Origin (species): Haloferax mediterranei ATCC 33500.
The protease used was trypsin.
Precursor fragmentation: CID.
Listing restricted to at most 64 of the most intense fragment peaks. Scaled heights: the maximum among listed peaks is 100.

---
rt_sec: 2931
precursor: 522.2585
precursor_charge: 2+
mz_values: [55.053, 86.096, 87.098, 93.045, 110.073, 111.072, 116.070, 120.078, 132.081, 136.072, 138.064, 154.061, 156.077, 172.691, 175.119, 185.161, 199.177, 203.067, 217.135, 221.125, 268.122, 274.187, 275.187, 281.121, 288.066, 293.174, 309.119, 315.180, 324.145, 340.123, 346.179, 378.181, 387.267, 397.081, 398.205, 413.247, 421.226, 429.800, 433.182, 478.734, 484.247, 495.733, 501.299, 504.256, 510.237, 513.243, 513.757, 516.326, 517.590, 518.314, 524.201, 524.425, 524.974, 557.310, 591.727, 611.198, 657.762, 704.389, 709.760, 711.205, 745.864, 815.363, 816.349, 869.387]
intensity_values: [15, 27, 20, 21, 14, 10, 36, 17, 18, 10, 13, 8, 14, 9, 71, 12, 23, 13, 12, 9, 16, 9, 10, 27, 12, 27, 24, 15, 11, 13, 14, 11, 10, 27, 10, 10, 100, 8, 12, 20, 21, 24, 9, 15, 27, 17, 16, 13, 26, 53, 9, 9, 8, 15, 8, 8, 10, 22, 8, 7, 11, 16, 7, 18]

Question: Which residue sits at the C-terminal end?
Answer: Arginine (R).

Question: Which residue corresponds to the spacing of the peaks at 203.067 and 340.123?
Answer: Here the gap is 137.056, a match for histidine (H) with its residue mass of 137.059.

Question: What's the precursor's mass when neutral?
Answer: The neutral mass is 1042.502 Da, from (m/z − 1.00728) × 2.

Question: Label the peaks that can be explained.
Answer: [(175.119, "y1"), (274.187, "y2"), (387.267, "y3"), (518.314, "y4"), (704.389, "y5"), (421.226, "y6²⁺"), (478.734, "y7²⁺"), (203.067, "b2"), (340.123, "b3"), (869.387, "b7"), (513.243, "parent-H2O²⁺"), (86.096, "L/I immonium"), (110.073, "H immonium")]

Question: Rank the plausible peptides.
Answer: SDHWMLVR (0.99)

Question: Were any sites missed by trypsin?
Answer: No site was missed.

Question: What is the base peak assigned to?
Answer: Ion: y6²⁺. m/z: 421.226. Corresponds to the last 6 residues (HWMLVR), charge 2+.

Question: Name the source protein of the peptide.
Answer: Dimethylsulfoxide reductase (dmsA, I3R6N8), residues 585 to 592; it is shared, with other genes numbering 1.

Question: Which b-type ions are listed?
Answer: b2, b3 and b7.